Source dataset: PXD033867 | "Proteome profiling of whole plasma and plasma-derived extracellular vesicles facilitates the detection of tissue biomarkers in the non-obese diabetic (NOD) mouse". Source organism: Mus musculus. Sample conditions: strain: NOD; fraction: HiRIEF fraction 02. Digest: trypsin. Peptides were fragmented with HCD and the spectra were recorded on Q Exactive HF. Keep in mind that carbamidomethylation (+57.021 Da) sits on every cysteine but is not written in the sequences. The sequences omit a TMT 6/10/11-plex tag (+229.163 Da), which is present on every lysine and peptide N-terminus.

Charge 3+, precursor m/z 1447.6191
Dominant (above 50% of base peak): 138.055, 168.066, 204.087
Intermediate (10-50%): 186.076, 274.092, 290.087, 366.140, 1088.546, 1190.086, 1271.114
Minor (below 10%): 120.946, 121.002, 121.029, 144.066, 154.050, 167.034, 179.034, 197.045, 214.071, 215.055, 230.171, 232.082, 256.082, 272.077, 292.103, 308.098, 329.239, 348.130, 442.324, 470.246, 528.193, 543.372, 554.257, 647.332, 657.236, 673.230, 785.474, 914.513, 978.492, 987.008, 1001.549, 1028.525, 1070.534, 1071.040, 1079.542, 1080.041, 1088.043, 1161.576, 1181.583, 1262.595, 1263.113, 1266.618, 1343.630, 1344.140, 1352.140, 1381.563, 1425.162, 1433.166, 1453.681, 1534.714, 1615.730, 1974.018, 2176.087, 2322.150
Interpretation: VLTNQESPYQN(+2366.83)HTGR as its M+1 isotope
Reliability: probable
Elemental formula: C171[13C]4H280N31[15N]O94
Theoretical neutral mass: 4338.8218 Da
Explained intensity: 86%
Bond coverage: 7 of 14
Species: Mus musculus
Measured neutral mass: 4339.835 Da (M+1 peak)
Order taken from the database: N4-Q5, P8-N11, H12-R15
Identified fragments: 138.055 -> oxonium HexNAc fragment | 144.066 -> oxonium HexNAc fragment | 168.066 -> oxonium HexNAc-2H2O | 186.076 -> oxonium HexNAc-H2O | 204.087 -> oxonium HexNAc | 230.171 -> intact tag | 274.092 -> oxonium NeuAc-H2O | 290.087 -> oxonium NeuGc-H2O | 292.103 -> oxonium NeuAc | 308.098 -> oxonium NeuGc | 329.239 -> b1 | 366.140 -> oxonium HexHexNAc | 442.324 -> b2 | 470.246 -> y4 | 528.193 -> oxonium Hex2HexNAc | 543.372 -> b3 | 657.236 -> oxonium HexHexNAcNeuAc | 785.474 -> b5 | 914.513 -> b6 | 987.008 -> Y0++ | 1001.549 -> b7 | 1088.546 -> Y1++ | 1161.576 -> Y1+Fuc++ | 1190.086 -> Y2++ | 1263.113 -> Y2+Fuc++ | 1271.114 -> Y3++ | 1352.140 -> Y4++ | 1433.166 -> Y5++ | 2176.087 -> Y1 | 2322.150 -> Y1+Fuc